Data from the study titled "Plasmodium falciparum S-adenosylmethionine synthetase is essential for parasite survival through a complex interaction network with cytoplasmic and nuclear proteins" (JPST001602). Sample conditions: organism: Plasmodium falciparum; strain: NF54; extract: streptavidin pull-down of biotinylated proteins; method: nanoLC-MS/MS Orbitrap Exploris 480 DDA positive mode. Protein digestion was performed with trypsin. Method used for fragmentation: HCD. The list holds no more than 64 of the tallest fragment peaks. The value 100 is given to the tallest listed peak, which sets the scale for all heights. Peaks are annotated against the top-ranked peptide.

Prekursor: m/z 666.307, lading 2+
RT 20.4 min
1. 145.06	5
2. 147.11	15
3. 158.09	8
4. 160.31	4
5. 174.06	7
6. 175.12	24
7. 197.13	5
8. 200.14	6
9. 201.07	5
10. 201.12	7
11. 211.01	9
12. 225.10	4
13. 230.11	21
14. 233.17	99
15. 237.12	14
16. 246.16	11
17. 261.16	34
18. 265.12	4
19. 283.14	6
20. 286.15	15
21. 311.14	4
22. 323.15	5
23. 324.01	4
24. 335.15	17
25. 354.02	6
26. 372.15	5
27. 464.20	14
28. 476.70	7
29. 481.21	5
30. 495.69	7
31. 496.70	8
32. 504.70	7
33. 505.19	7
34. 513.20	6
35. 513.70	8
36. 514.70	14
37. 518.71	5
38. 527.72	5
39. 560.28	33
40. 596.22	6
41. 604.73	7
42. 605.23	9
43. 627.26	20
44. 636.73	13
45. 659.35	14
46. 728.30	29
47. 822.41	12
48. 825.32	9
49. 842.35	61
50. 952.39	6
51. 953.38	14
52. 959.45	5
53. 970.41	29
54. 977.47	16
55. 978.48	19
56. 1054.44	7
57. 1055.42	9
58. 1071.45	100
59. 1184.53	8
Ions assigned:
mz,ion
158.09,y1-17
175.12,y1
230.11,internal TQ
233.17,a2
261.16,b2
335.15,y2
464.20,y3
476.70,y7-18^2+
627.26,y4
728.30,y5
825.32,y6-17
842.35,y6
952.39,y7-18
953.38,y7-17
970.41,y7
1071.45,y8
1184.53,y9
Leading candidate: FITQNTYEC(cam)R
Confidence: very high
Elemental formula: C57H86N16O19S | Theoretical neutral mass: 1330.5976 Da | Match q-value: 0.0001